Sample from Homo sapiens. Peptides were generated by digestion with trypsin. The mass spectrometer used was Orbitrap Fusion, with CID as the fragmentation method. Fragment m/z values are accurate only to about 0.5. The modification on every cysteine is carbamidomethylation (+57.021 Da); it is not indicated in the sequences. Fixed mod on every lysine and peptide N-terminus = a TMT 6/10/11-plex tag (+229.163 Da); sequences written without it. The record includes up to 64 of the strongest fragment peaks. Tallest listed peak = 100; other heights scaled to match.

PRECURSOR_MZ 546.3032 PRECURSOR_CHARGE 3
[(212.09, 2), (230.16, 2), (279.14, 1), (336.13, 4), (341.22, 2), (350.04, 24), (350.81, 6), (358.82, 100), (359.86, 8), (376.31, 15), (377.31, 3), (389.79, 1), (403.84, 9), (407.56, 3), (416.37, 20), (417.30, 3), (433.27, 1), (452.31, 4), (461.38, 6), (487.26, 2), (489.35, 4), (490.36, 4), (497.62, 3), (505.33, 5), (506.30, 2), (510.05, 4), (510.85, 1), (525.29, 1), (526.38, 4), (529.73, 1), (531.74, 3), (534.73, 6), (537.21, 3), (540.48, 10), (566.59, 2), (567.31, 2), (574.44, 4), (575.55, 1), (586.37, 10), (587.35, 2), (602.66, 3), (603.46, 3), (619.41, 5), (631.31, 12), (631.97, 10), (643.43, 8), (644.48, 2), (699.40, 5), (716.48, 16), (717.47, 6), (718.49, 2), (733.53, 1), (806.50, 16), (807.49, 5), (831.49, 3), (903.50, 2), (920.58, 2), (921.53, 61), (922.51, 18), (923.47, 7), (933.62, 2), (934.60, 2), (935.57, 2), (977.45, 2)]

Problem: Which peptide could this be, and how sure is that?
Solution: LGSVGYDPNEK, probability 99%

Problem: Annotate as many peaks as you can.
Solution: 358.82 y4++, 921.53 b7, 416.37 y5++, 922.51 b7 isotope, 716.48 y4, 806.50 b6, 376.31 y1, 631.31 b10++, 586.37 b4, 540.48 precursor-H2O+++, 403.84 b6++, 643.43 b5, 461.38 b7++, 717.47 y4 isotope, 807.49 b6 isotope, 699.40 y4-NH3, 505.33 y2, 452.31 b7-H2O++, 526.38 y7++, 377.31 y1 isotope, 831.49 y5, 587.35 b4 isotope, 903.50 b7-H2O, 644.48 b5 isotope, 506.30 y2 isotope

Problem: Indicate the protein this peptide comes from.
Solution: Propionyl-CoA carboxylase alpha chain, mitochondrial (PCCA, P05165), residues 51 to 61.

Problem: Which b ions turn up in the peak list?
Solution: b4, b5, b6, b7 and b10.

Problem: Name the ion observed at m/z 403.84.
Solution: The identity of the m/z 403.84 peak is b6++: the first 6 residues (LGSVGY), charge 2+.